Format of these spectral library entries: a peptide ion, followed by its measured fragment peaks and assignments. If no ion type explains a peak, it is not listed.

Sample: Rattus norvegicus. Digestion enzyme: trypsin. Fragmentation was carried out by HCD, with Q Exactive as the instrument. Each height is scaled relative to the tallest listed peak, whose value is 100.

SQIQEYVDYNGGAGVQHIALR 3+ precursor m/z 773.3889
175.1193	15	y1
186.0878	15	GGA internal
198.0874	22	b2-H2O
216.0981	100	b2
242.1492	13	QI internal
258.1082	11	QE internal
329.1830	16	b3
359.2398	20	y3
609.3826	14	y5
737.4446	17	y6
866.9461	12	y16²⁺
893.5331	22	y8
986.9773	11	y18-NH3²⁺
1021.5900	12	y10
1192.6581	25	y12
1355.7201	12	y13
1470.7493	16	y14
Confidence: 0.99